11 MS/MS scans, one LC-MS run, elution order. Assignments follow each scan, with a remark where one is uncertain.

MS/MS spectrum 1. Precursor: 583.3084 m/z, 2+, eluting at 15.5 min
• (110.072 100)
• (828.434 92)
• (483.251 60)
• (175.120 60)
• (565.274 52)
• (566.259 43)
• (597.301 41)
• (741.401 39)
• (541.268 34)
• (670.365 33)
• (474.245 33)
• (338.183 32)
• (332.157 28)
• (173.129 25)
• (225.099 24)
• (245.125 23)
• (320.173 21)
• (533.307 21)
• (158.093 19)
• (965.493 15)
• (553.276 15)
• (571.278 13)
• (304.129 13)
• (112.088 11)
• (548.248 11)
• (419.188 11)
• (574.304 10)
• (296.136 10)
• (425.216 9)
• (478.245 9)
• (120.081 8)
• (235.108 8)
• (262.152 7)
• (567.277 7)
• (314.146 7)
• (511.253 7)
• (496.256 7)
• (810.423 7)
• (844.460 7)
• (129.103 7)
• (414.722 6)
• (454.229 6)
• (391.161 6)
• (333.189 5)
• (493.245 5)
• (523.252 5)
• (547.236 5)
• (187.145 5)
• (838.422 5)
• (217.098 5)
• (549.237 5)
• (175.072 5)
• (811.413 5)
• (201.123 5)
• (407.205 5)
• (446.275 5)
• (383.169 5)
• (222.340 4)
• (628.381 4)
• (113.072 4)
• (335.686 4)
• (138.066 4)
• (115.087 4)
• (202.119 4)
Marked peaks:
175.120	y1 +R
262.152	y2 +S
333.189	y3 +A
446.275	y4 +L
533.307	y5 +S
670.365	y6 +H
335.686	y6²⁺
741.401	y7 +A
828.434	y8 +S
414.722	y8²⁺
965.493	y9 +H
483.251	y9²⁺
201.123	b2 +SL
338.183	b3 +H
425.216	b4 +S
496.256	b5 +A
158.093	y1-NH3
245.125	y2-NH3
810.423	y8-H2O
811.413	y8-NH3
474.245	y9-H2O²⁺
320.173	b3-H2O
407.205	b4-H2O
478.245	b5-H2O
173.129	a2
574.304	precursor-H2O²⁺
225.099	internal HS
296.136	internal HSA
383.169	internal SAHS
110.072	immonium H
112.088	immonium R-NH3
Peptide matches:
1. SLHSAHSLASR (99%)
Modifications: none | Residues the ladder does not order: S1-L2

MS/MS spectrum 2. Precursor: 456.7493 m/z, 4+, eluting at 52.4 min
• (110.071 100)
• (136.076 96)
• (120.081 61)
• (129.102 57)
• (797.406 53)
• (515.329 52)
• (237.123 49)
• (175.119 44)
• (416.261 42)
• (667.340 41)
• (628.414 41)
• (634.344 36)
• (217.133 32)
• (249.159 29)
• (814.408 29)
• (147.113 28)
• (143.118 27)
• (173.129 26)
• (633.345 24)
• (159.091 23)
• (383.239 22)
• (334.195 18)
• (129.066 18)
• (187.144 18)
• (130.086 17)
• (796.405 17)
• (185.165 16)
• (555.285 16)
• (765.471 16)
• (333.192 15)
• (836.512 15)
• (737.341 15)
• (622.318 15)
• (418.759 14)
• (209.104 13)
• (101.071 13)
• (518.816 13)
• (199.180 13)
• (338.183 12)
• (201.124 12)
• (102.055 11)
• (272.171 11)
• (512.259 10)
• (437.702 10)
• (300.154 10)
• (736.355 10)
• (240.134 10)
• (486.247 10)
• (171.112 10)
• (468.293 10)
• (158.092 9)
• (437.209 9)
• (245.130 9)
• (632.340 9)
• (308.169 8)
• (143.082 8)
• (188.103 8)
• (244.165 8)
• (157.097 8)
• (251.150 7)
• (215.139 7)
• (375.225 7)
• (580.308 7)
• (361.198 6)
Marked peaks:
175.119	y1 +R
416.261	y4 +GAL
515.329	y5 +V
628.414	y6 +L
765.471	y7 +H
383.239	y7²⁺
836.512	y8 +A
418.759	y8²⁺
468.293	y9²⁺ +V
518.816	y10²⁺ +T
237.123	b4²⁺
158.092	y1-NH3
188.103	a2
308.169	internal VAH
102.055	immonium E
110.071	immonium H
Peptide matches:
1. NTEKENATVAHLVGALR with an M+1 precursor (80%)
2. other (20%)

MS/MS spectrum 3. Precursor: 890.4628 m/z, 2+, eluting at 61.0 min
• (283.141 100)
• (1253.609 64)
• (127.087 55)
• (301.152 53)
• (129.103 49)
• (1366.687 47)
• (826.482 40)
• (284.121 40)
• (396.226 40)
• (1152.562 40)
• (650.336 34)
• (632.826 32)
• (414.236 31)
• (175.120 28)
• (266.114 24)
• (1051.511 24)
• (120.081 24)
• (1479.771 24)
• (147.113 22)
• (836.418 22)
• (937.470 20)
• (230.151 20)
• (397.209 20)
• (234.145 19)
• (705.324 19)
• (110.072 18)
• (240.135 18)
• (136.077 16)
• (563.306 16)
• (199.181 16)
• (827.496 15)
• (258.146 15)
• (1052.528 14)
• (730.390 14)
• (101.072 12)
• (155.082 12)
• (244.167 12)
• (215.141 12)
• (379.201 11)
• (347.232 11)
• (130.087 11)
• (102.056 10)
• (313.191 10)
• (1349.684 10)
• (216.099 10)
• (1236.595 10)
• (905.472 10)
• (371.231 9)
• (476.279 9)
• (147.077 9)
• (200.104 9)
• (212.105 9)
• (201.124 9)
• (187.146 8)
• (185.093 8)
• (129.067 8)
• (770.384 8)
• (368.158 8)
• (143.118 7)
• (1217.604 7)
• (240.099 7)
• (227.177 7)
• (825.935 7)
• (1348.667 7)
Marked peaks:
147.113	y1 +K
234.145	y2 +S
347.232	y3 +L
476.279	y4 +E
563.306	y5 +S
650.336	y6 +S
836.418	y7 +W
937.470	y8 +T
1051.511	y9 +N
1152.562	y10 +T
1253.609	y11 +T
1366.687	y12 +L
1479.771	y13 +I
301.152	b2 +[Carbamyl]-EK
414.236	b3 +I
1217.604	b10
129.103	y1-H2O
130.087	y1-NH3
1236.595	y11-NH3
1348.667	y12-H2O
1349.684	y12-NH3
283.141	b2-H2O
284.121	b2-NH3
396.226	b3-H2O
397.209	b3-NH3
187.146	internal LT-CO
199.181	internal IL-CO
201.124	internal LS
215.141	internal LT
216.099	internal TN
227.177	internal IL
102.056	immonium E
Peptide matches:
1. [Carbamyl]-EKILTTNTWSSELSK (98%)
Modifications: carbamylation on the N-terminus | Residues the ladder does not order: E1-K2

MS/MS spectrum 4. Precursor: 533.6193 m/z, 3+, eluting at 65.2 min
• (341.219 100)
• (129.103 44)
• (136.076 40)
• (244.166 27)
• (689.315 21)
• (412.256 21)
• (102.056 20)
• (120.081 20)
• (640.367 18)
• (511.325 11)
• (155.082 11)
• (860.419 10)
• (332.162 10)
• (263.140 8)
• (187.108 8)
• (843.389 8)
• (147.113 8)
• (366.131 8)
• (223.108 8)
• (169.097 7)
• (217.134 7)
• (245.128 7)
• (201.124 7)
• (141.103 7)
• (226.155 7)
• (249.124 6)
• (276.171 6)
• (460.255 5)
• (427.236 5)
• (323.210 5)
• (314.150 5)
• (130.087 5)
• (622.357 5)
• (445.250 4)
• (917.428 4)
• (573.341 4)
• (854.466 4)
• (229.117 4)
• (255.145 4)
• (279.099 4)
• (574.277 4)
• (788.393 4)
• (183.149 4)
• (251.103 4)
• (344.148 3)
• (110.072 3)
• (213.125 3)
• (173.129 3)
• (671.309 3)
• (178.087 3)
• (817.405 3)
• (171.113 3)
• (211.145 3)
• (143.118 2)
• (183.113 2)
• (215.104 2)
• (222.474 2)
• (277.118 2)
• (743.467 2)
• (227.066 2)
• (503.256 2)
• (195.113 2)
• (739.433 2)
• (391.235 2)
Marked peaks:
147.113	y1 +K
244.166	y2 +P
341.219	y3 +P
171.113	y3²⁺
412.256	y4 +A
511.325	y5 +V
640.367	y6 +E
739.433	y7 +V
854.466	y8 +D
860.419	b7
129.103	y1-H2O
130.087	y1-NH3
226.155	y2-H2O
323.210	y3-H2O
622.357	y6-H2O
843.389	b7-NH3
141.103	internal AP-CO
169.097	internal AP
173.129	internal SI-CO
183.113	internal SI-H2O
187.108	internal DV-CO
195.113	internal PP
201.124	internal SI
215.104	internal DV
217.134	internal PF-CO
229.117	internal VE
245.128	internal PF
314.150	internal PFS-H2O
332.162	internal PFS
344.148	internal EDV
689.315	internal PFSIED
102.056	immonium E
120.081	immonium F
Peptide matches:
1. [Carbamyl]-KPFSIEDVEVAPPK (98%)
Modifications: carbamylation on the N-terminus | Residues the ladder does not order: K1-E6

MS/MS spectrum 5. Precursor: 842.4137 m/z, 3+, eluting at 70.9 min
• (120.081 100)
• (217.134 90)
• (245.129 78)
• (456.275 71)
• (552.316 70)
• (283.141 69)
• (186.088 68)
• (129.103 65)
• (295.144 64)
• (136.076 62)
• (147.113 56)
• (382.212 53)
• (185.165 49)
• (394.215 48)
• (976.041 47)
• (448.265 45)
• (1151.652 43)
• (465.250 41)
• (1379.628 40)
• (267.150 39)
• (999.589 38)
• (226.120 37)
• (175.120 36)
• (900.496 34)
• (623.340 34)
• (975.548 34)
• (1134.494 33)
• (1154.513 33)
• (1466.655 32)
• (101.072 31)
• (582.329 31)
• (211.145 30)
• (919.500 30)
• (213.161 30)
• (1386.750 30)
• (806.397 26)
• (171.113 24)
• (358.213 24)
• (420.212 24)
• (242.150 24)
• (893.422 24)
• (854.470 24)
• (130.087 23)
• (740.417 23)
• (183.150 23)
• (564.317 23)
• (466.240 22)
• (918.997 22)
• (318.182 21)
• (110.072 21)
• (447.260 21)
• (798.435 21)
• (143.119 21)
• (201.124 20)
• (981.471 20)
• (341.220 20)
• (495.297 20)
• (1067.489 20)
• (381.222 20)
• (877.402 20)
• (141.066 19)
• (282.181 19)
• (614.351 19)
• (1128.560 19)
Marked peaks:
147.113	y1 +K
420.212	y4 +TGD
267.150	y5²⁺ +L
806.397	y8 +GTD
893.422	y9 +S
1067.489	y11 +SS
1154.513	y12 +S
1379.628	y14 +PQ
1466.655	y15 +S
981.471	y20²⁺
295.144	b2 +FF
394.215	b3 +V
465.250	b4 +A
564.317	b5 +V
129.103	y1-H2O
130.087	y1-NH3
318.182	internal FVA
101.072	immonium Q
120.081	immonium F
Peptide matches:
1. FFVAVPGQ[Deamidated]VISPQSSSSGTDLTGDK (85%)
2. other (15%)
Modifications: deamidation on Q8 | Residues the ladder does not order: P6-I10, P12-Q13, G18-D20, T22-D24

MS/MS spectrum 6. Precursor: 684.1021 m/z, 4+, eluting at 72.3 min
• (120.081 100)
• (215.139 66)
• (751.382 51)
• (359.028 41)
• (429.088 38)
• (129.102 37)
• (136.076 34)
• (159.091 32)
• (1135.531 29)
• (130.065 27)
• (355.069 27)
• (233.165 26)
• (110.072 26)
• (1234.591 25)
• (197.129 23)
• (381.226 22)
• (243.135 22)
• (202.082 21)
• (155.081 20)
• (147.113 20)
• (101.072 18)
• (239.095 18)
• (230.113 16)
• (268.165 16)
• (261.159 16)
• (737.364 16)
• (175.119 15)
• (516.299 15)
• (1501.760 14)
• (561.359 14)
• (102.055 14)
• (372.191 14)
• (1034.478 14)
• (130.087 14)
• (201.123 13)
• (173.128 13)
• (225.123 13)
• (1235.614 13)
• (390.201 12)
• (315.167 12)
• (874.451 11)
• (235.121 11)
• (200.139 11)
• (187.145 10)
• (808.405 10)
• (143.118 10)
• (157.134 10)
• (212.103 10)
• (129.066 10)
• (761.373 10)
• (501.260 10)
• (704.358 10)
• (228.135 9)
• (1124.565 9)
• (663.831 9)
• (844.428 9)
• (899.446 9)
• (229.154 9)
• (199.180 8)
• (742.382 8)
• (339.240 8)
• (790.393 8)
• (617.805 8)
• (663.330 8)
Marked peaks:
147.113	y1 +K
381.226	y3 +PH
761.373	y6 +ENH
874.451	y7 +L
1034.478	y8 +C[Carbamidomethyl]
1135.531	y9 +T
1234.591	y10 +V
617.805	y10²⁺
1501.760	y13 +PGI
751.382	y13²⁺
501.260	y13³⁺
808.405	y14²⁺ +N
243.135	b2 +EI
390.201	b3 +F
704.358	b6 +ISN
129.102	y1-H2O
130.087	y1-NH3
742.382	y13-H2O²⁺
899.446	y16-NH3²⁺
225.123	b2-H2O
372.191	b3-H2O
102.055	a1
215.139	a2
155.081	internal PG
173.128	internal IS-CO
200.139	internal NI-CO
201.123	internal IS
202.082	internal SN
212.103	internal NP
228.135	internal NI
230.113	internal TQ
233.165	internal IF-CO
235.121	internal HP
261.159	internal IF
268.165	internal PGI
315.167	internal ISN
101.072	immonium Q
110.072	immonium H
120.081	immonium F
Peptide matches:
1. EIFISNITQANPGIVTC[Carbamidomethyl]LENHPHK with an M+1 precursor (90%)
Modifications: carbamidomethylation on C17 | Residues the ladder does not order: E1-I2, I4-N6, I7-A10, P12-I14, E19-H21, P22-H23

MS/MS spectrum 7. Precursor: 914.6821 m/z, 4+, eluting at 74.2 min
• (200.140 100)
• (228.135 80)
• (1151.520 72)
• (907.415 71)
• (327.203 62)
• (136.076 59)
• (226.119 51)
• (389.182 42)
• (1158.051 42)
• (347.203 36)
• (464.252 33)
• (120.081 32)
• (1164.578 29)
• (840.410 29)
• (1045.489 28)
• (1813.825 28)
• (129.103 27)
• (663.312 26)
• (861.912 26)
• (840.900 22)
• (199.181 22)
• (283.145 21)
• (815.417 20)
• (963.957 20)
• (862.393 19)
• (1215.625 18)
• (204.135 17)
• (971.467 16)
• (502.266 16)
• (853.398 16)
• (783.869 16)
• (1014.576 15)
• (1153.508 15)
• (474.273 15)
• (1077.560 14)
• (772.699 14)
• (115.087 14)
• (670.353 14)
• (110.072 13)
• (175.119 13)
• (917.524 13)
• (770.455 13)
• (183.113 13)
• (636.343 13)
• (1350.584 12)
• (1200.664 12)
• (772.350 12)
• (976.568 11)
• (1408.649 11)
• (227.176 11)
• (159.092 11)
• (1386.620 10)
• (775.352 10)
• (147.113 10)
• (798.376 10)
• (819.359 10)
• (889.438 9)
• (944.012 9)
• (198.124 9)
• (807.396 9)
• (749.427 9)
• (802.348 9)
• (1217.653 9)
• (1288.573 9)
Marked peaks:
147.113	y1 +K
204.135	y2 +G
464.252	y4 +PY
1151.520	y11
1288.573	y12 +H
802.348	y15²⁺ +DEA
1813.825	y17 +PL
907.415	y17²⁺
963.957	y18²⁺ +L
1045.489	y19²⁺ +Y
1158.051	y21²⁺ +PQ
228.135	b2 +NL
327.203	b3 +V
474.273	b4 +F
129.103	y1-H2O
889.438	b9-H2O
200.140	a2
198.124	internal PQ-CO
226.119	internal PQ
389.182	internal PQY
502.266	internal PQYL
663.312	internal PLDEAH
110.072	immonium H
120.081	immonium F
136.076	immonium Y
Peptide matches:
1. NLVFSSSATVYGN[Deamidated]PQYLPLDEAHPTGGC[Carbamidomethyl]TNPYGK (65%)
2. NLVFSSSATVYGNPQYLPLDEAHPTGGC[Carbamidomethyl]TNPYGK with an M+1 precursor (20%)
3. other (15%)

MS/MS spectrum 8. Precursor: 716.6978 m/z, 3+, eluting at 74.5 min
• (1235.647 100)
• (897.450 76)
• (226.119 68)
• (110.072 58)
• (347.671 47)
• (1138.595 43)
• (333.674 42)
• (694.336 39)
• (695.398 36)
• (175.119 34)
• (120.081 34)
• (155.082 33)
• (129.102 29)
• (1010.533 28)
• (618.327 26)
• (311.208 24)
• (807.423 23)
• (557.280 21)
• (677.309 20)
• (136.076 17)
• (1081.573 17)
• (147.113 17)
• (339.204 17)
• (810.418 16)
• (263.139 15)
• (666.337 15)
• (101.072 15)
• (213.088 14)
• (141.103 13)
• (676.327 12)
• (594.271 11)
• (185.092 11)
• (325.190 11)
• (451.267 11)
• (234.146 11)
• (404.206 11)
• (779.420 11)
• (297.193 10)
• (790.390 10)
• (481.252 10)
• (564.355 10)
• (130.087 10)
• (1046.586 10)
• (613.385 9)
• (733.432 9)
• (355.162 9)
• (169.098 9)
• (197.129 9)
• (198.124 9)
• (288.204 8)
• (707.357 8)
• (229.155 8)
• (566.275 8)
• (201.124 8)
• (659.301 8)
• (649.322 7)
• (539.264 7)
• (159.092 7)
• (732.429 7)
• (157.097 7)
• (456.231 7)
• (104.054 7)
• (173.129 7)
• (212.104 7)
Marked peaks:
175.119	y1 +R
288.204	y2 +I
451.267	y3 +Y
564.355	y4 +I
695.398	y5 +M
810.418	y6 +D
897.450	y7 +S
1010.533	y8 +I
1081.573	y9 +A
1138.595	y10 +G
1235.647	y11 +P
618.327	y11²⁺
226.119	internal PGA
339.204	internal LPGA
101.072	immonium Q
104.054	immonium M
110.072	immonium H
136.076	immonium Y
Peptide matches:
1. [Acetyl]-MQIM[Oxidation]THLPGAISDMIYIR (55%)
2. [Acetyl]-M[Oxidation]QIMTHLPGAISDMIYIR (30%)

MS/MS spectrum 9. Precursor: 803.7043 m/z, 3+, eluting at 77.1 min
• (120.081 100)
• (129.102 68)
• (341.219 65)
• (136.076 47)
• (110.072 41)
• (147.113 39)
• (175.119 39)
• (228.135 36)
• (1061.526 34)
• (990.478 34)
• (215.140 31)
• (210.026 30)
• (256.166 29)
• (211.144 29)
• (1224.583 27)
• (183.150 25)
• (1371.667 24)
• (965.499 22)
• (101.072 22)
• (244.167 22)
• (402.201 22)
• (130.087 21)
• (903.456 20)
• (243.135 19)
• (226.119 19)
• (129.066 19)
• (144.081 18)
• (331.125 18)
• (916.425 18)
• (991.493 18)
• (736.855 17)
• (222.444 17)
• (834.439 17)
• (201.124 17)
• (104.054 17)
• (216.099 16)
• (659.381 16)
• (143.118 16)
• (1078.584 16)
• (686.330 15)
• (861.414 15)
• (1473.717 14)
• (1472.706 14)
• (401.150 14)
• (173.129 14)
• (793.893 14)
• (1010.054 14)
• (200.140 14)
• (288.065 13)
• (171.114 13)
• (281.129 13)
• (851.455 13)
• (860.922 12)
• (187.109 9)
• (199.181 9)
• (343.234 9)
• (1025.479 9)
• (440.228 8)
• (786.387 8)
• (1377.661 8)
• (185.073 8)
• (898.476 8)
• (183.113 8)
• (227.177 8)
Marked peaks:
175.119	y1 +R
659.381	y5
903.456	y7 +ED
990.478	y8 +S
1061.526	y9 +A
1224.583	y10 +Y
1371.667	y11 +F
686.330	y11²⁺
1472.706	y12 +T
736.855	y12²⁺
860.922	y14²⁺ +TF
129.066	b2 +AG
216.099	b3 +S
331.125	b4 +N[Deamidated]
916.425	y15-NH3²⁺
101.072	a2
104.054	immonium M
120.081	immonium F
136.076	immonium Y
1473.717	y12 isotope
Peptide matches:
1. AGSN[Deamidated]VMQTFTFYASEDKLENR (95%)
Modifications: deamidation on N4 | Residues the ladder does not order: A1-G2, V5-Q7, T8-F9, E15-D16, K17-N20

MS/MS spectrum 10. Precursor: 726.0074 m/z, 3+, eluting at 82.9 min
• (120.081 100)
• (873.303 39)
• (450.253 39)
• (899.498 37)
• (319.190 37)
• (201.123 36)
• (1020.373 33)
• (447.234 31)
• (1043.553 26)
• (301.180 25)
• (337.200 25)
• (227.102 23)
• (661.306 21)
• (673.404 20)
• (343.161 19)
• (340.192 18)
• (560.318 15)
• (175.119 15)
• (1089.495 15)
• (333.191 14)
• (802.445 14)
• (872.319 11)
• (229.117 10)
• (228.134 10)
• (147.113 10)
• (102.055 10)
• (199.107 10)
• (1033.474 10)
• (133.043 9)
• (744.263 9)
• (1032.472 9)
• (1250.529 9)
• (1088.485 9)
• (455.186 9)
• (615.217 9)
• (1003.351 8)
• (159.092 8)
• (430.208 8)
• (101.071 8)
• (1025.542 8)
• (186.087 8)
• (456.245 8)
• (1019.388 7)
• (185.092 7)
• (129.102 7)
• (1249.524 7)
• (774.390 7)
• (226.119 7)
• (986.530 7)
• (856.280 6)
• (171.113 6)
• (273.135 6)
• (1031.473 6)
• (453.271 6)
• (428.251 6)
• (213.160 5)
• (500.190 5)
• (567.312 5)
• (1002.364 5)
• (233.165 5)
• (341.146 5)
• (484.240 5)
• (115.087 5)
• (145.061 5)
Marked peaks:
147.113	y1 +K
333.191	y2 +W
447.234	y3 +N
560.318	y4 +I
673.404	y5 +L
802.445	y6 +E
899.498	y7 +P
450.253	y7²⁺
986.530	y8 +S
1043.553	y9 +G
341.146	b3 +DPQ
455.186	b4 +N
615.217	b5 +C[Carbamidomethyl]
744.263	b6 +Q[Deamidated]
873.303	b7 +E
1020.373	b8 +F
129.102	y1-H2O
430.208	y3-NH3
1025.542	y9-H2O
856.280	b7-NH3
1002.364	b8-H2O
1003.351	b8-NH3
185.092	a2
145.061	internal GS
171.113	internal LG
199.107	internal PE-CO
226.119	internal PQ
227.102	internal PE
228.134	internal IN
453.271	internal PELI
500.190	internal PQNC[Carbamidomethyl]
567.312	internal PELIN
101.071	immonium Q
102.055	immonium E
120.081	immonium F
133.043	immonium C(cam)
159.092	immonium W
Peptide matches:
1. DPQNC[Carbamidomethyl]Q[Deamidated]EFLGSPELINWK (95%)
Modifications: carbamidomethylation on C5 and deamidation on Q6 | Residues the ladder does not order: D1-Q3

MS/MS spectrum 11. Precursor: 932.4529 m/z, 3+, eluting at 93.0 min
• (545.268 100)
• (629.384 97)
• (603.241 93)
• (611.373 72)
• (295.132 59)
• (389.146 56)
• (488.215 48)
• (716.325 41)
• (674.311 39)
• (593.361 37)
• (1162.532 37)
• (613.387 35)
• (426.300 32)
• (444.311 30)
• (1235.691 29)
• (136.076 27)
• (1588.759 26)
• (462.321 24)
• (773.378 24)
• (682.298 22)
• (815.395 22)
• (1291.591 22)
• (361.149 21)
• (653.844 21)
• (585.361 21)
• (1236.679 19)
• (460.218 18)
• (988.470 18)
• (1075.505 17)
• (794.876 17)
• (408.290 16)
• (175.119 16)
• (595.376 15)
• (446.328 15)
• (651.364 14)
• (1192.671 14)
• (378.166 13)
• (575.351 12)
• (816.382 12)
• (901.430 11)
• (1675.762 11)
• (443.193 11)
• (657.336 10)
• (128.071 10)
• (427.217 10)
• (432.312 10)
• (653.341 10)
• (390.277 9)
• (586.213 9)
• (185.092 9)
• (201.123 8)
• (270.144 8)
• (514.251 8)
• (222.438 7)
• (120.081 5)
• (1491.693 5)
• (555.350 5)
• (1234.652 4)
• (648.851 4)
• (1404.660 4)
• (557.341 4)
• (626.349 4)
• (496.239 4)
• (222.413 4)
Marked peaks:
175.119	y1 +R
545.268	y5
674.311	y6 +E
773.378	y7 +V
901.430	y8 +Q
988.470	y9 +S
1075.505	y10 +S
1162.532	y11 +S
1404.660	y13 +LE
1491.693	y14 +S
794.876	y15²⁺ +P
1675.762	y16 +S
389.146	b3-NH3
488.215	b4-NH3
603.241	b5-NH3
716.325	b6-NH3
815.395	b7-NH3
185.092	internal SP
201.123	internal SL
378.166	internal YVD
427.217	internal PSLE
514.251	internal PSLES
136.076	immonium Y
Peptide matches:
1. QNYVDLVSSLSPSLESSSQVEPGTDR with an M+1 precursor (65%)
2. Q[Deamidated]NYVDLVSSLSPSLESSSQVEPGTDR (15%)
3. QN[Deamidated]YVDLVSSLSPSLESSSQVEPGTDR (5%)

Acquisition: Source organism: Homo sapiens. Sample details: material: liver tissue; method: LC-MS/MS, Q Exactive HF. The enzyme used for digestion was trypsin. For these spectra the fragmentation method was HCD.